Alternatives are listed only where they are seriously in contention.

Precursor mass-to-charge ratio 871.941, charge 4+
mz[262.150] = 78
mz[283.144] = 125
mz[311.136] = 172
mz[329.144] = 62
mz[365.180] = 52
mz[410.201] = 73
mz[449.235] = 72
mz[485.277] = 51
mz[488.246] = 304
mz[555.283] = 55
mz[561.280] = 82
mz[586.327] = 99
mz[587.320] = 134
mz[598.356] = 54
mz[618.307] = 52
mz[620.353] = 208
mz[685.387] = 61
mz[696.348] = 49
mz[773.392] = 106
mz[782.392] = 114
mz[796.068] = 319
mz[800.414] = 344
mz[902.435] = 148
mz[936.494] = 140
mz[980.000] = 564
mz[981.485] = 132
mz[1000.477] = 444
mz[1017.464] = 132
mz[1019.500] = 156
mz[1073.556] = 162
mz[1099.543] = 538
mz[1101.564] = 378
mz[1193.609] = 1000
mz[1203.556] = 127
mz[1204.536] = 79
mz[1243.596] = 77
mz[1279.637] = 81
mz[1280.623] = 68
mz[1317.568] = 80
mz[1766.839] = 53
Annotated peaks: [(620.353, "y5"), (936.494, "y16^2"), (980.000, "y17^2"), (1101.564, "y20^2"), (1193.609, "y22^2"), (796.068, "y22^3"), (485.277, "b5"), (598.356, "b6"), (685.387, "b7"), (800.414, "b8"), (449.235, "b9^2"), (1000.477, "b10"), (1099.543, "b11"), (329.144, "internal PSGS")]
ID: AGVKELSDPCVPSGSVSEEPLRSPQLSDFGLQR
Certainty: very likely
Modifications: none
Molecular formula: C149H242N42O52S
Monoisotopic mass: 3483.7304 Da
Intensity explained: 60%
Backbone bonds with an ion: 11 of 32
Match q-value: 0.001
From protein: SKA complex subunit 3 (Ska3, Q8C263)
Residues: 132-164
Organism: Mus musculus

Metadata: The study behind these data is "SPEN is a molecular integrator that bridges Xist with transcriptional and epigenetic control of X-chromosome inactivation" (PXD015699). Sample from Mus musculus. Experimental condition: material: nuclear extract; extract: GFP-trap immunoprecipitate. The sample was digested using trypsin. Instrument: Q Exactive HF-X (fragmentation by HCD).